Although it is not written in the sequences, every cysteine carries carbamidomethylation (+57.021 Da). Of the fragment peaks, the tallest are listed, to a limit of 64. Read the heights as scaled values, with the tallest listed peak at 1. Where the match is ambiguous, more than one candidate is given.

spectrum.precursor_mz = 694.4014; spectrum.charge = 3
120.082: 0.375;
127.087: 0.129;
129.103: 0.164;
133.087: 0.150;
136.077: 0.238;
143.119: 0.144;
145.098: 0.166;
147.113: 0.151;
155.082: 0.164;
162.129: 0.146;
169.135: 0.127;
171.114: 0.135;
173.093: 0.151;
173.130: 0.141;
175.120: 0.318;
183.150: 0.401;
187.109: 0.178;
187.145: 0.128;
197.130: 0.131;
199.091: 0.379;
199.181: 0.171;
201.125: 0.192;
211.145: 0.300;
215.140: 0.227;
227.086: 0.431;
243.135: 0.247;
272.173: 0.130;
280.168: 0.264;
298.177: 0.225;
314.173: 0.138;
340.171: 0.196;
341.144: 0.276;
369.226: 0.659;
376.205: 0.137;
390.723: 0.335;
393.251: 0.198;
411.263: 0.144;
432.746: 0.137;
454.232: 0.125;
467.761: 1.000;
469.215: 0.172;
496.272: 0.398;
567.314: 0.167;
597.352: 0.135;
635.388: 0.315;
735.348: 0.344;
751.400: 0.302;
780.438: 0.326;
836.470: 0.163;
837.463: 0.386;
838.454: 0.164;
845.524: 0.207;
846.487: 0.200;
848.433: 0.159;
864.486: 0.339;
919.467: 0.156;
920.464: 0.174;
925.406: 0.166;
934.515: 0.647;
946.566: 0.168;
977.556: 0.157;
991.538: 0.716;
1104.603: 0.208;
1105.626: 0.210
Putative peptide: PLSIPN(deam)QLLLGPGPSNLPPR
P(correct): 0.50
Also possible: PLSIPNQ(deam)LLLGPGPSNLPPR 0.45
Organism: Homo sapiens
Interpreted peaks for the leading candidate: 127.087: internal GP-CO, 143.119: internal LG-CO, 155.082: internal GP, 171.114: internal LG, 173.130: internal LS-CO, 175.120: y1, 183.150: a2, 201.125: internal LS, 211.145: b2, 272.173: y2, 280.168: b3-H2O, 298.177: b3, 369.226: y3, 390.723: y7^2, 393.251: b4-H2O, 411.263: b4, 454.232: internal IPN(deam)Q, 467.761: y9^2, 496.272: y10^2, 567.314: internal PN(deam)QLL, 751.400: b7, 780.438: y7, 837.463: y8, 864.486: b8, 934.515: y9, 991.538: y10

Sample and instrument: Sample organism: Homo sapiens. The proteins were cleaved with trypsin. The experiment used HCD for fragmentation.